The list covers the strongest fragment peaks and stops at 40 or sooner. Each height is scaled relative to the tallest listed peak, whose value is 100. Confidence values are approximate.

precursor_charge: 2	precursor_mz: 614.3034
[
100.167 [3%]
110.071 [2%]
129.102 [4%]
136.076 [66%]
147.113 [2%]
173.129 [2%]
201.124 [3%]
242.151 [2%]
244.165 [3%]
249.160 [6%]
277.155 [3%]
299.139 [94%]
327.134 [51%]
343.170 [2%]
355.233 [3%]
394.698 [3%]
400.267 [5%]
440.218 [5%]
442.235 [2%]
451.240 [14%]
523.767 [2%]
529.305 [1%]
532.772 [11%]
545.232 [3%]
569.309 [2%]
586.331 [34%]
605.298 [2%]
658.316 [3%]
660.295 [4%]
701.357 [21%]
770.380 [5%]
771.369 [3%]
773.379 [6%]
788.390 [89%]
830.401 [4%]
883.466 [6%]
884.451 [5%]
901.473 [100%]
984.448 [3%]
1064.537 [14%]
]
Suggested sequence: YYLSDGERPK
Estimated confidence: near certain
PTMs: none
Elemental formula: C55H82N14O18
Monoisotopic mass: 1226.5932 Da
Precursor error: -0.7 ppm
Share of listed intensity explained: 95%
Bonds covered: 9 of 9
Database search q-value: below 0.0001
Taxon: Akkermansia muciniphila
Order not fixed by the main ion series: none
Peak labels: 129.102 (y1-H2O), 136.076 (immonium Y), 147.113 (y1), 173.129 (internal LS-CO), 201.124 (internal LS), 244.165 (y2), 249.160 (internal YL-CO), 277.155 (internal YL), 299.139 (a2), 327.134 (b2), 343.170 (internal GER), 394.698 (y7^2), 400.267 (y3), 440.218 (b3), 442.235 (y8-H2O^2), 451.240 (y8^2), 523.767 (y9-H2O^2), 529.305 (y4), 532.772 (y9^2), 569.309 (y5-NH3), 586.331 (y5), 605.298 (parent-H2O^2), 701.357 (y6), 770.380 (y7-H2O), 771.369 (y7-NH3), 788.390 (y7), 883.466 (y8-H2O), 884.451 (y8-NH3), 901.473 (y8), 984.448 (b8), 1064.537 (y9)

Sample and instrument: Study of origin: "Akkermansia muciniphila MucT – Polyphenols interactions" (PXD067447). The sample was obtained from Akkermansia muciniphila ATCC BAA-835. Experimental condition: strain: MucT (ATCC BAA-835); material: cells; medium: basal medium; treatment: vehicle control; time: 12 h. The digestion used trypsin. For these measurements the instrument was Orbitrap Exploris 480 and fragmentation was done by HCD.